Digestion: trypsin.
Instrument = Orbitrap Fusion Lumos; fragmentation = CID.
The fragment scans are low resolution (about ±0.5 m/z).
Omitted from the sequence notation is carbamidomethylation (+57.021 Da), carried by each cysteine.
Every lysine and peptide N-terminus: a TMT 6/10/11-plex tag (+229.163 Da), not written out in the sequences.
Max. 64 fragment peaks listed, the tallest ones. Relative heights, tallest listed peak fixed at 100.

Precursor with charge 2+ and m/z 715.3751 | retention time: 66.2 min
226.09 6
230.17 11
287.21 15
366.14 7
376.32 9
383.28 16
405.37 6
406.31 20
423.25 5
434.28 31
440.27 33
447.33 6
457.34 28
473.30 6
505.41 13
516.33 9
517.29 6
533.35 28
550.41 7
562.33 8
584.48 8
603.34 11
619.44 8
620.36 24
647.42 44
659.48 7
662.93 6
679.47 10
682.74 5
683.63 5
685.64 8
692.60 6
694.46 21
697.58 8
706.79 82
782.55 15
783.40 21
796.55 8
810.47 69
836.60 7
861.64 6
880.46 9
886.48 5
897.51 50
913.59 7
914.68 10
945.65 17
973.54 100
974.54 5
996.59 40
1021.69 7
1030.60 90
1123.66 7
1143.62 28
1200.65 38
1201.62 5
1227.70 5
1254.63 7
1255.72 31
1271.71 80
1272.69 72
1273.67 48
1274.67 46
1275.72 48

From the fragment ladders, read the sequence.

Converting the precursor at m/z 715.3751 (2+) to neutral mass gives 1428.736 Da.

The y series is read from the C-terminus and starts from water plus a proton (19.018):
y ion 457.34: +438.32 = an unassigned stretch
y ion 620.36: +163.02 = Y
y ion 783.40: +163.04 = Y
y ion 897.51: +114.11 = N
y ion 996.59: +99.08 = V
y ion 1143.62: +147.03 = F
The last y ion falls 286.12 short of MH+, which corresponds to G with the terminal +229.16

b ladder (N-terminus first), start = proton (1.007):
b1 287.21: +286.20 = G with the terminal +229.16
b2 434.28: +147.07 = F
b3 533.35: +99.07 = V
b4 647.42: +114.07 = N
b5 810.47: +163.05 = Y
b6 973.54: +163.07 = Y
b7 1030.60: +57.06 = G
b9 1255.72: +225.12 = a mass that would fit P + Q
Mass difference, last b ion to MH+ minus H2O: 156.01 = R

These steps get as far as GFVNYYG[225.12 Da]R, leaving the gaps open.

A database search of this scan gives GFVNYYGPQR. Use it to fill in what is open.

The gap of 225.12 is PQ, calculated 225.111.
The peptide's calculated mass is 1428.735 Da.

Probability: 99%
Peak annotations:
287.21,b1+
383.28,y3-NH3+
406.31,a2+
434.28,b2+
440.27,y4-NH3+
457.34,y4+
505.41,a3+
516.33,b3-NH3+
533.35,b3+
603.34,y5-NH3+
619.44,a4+
620.36,y5+
647.42,b4+
706.79,precursor-H2O++
783.40,y6+
810.47,b5+
880.46,y7-NH3+
897.51,y7+
973.54,b6+
974.54,b6+ M+1
996.59,y8+
1030.60,b7+
1143.62,y9+
1227.70,a9+
1255.72,b9+